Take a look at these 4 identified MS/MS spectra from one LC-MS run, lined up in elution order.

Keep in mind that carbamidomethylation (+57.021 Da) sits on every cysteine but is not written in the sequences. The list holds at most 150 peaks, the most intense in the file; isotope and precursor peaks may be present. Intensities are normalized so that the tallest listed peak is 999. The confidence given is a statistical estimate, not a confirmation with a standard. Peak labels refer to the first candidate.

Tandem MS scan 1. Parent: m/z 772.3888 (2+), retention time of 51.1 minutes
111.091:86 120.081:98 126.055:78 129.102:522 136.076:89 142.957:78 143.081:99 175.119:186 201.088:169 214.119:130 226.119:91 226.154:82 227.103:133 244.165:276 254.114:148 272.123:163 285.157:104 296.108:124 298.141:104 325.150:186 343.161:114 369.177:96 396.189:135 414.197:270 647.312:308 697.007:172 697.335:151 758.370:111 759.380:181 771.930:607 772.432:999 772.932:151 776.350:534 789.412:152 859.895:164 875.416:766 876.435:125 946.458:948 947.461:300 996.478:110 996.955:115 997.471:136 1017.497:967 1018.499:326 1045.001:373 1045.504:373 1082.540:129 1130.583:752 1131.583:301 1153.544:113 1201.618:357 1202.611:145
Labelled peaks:
y1+: 175.119
y5+: 647.312
y6+: 776.350
y7+: 875.416
y8+: 946.458
y9+: 1017.497
y10+: 1130.583
y11+: 1201.618
b2+: 201.088
b3+: 272.123
b4+: 343.161
b5+: 414.197
b3-H2O+: 254.114
b4-H2O+: 325.150
b5-H2O+: 396.189
int(AA): 143.081
int(AAA): 214.119
int(AAAA): 285.157
y8+ isotope: 947.461
y9+ isotope: 1018.499
y10+ isotope: 1131.583
Assignment: EAAAALAAVESQQER (confidence 0.99)
Modifications: none
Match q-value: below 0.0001
Protein: SH3 domain-containing protein (A0A3Q7F2D3)
Species: Solanum lycopersicum
Residues the ladder does not order: E1-A2, S11-E14

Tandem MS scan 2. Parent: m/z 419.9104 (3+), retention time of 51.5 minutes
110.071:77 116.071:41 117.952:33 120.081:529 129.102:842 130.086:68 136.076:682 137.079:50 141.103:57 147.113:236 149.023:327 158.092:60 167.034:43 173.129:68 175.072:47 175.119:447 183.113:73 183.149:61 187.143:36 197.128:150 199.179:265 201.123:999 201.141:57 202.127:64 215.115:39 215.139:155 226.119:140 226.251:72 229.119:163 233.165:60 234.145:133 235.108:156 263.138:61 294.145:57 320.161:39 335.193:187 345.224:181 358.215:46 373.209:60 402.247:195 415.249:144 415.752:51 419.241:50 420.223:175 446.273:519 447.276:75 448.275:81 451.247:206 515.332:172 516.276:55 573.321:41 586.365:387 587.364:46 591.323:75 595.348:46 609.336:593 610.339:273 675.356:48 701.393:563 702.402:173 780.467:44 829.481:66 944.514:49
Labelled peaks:
y1+: 175.119
y3+: 402.247
y4+: 515.332
y5+: 586.365
y6+: 701.393
y7+: 829.481
y7++: 415.249
y8+: 944.514
y9++: 516.276
y1-NH3+: 158.092
a2+: 199.179
y7++ isotope: 415.752
y5+ isotope: 587.364
y6+ isotope: 702.402
Assignment: ILSDKDALNLR (confidence 0.99)
Modifications: none
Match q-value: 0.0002
Protein: Aminotransferase class V domain-containing protein (LOC101258894, A0A3Q7EGW4)
Species: Solanum lycopersicum
Residues the ladder does not order: N9-L10

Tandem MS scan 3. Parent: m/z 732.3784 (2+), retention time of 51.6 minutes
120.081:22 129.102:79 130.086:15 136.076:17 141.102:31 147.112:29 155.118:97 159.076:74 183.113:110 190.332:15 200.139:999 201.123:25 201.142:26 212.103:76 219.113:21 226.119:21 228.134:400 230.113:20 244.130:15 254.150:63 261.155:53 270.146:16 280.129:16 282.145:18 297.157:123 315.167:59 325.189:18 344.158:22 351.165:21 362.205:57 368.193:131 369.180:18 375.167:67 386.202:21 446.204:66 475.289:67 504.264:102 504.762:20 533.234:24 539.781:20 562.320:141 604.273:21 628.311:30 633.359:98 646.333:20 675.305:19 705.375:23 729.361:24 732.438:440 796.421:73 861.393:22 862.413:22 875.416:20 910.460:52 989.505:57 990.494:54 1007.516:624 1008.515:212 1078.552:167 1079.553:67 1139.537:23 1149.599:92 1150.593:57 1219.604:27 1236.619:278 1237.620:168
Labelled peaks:
y1+: 147.112
y2+: 261.155
y3+: 362.205
y4+: 475.289
y5+: 562.320
y6+: 633.359
y7+: 796.421
y8+: 910.460
y9+: 1007.516
y9++: 504.264
y10+: 1078.552
y10++: 539.781
y11+: 1149.599
y12+: 1236.619
b2+: 228.134
b3+: 315.167
b4+: 386.202
y1-H2O+: 129.102
y1-NH3+: 130.086
y2-NH3+: 244.130
y9-H2O+: 989.505
y9-NH3+: 990.494
y12-NH3+: 1219.604
b3-H2O+: 297.157
b4-H2O+: 368.193
b4-NH3+: 369.180
a2+: 200.139
int(SA): 159.076
int(IS-H2O): 183.113
int(IS): 201.123
int(PN): 212.103
int(SAA): 230.113
int(PNY): 375.167
int(APNY): 446.204
int(PNYAS): 533.234
immonium Y: 136.076
a2+ isotope: 201.142
y9++ isotope: 504.762
y9+ isotope: 1008.515
y10+ isotope: 1079.553
y11+ isotope: 1150.593
y12+ isotope: 1237.620
Assignment: NISAAPNYASLTNK (confidence 0.99)
Modifications: none
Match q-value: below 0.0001
Protein: acetyl-CoA carboxytransferase (LOC101256513, A0A3Q7HZ02)
Species: Solanum lycopersicum
Residues the ladder does not order: N1-I2

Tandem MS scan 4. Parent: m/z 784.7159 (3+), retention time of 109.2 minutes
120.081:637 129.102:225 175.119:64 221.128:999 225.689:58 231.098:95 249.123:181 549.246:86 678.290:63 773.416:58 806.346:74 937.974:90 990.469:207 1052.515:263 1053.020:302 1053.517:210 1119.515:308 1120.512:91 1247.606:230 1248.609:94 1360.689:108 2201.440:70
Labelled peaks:
y1+: 175.119
y4+: 549.246
y5+: 678.290
y6+: 806.346
y8+: 990.469
y9+: 1119.515
y10+: 1247.606
y11+: 1360.689
y18++: 1052.515
b2+: 249.123
a2+: 221.128
int(TE): 231.098
immonium F: 120.081
y18++ isotope: 1053.020
y18++ 2nd isotope: 1053.517
y9+ isotope: 1120.512
y10+ isotope: 1248.609
Assignment: TFTEEAEALLKEAIQEQMDR (confidence 0.90)
Modifications: none
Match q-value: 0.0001
Protein: ATP synthase subunit alpha, chloroplastic (atpA, Q2MIB5)
Species: Solanum lycopersicum
Residues the ladder does not order: T1-F2, T3-L9, A13-I14, Q17-D19

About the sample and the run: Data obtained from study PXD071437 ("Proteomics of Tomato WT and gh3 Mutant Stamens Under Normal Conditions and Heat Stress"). Sample origin: Solanum lycopersicum. Experimental condition: strain: Micro-Tom; material: stamens from 10 mm floral buds. Proteolytic enzyme: trypsin. Analysis was carried out on Q Exactive.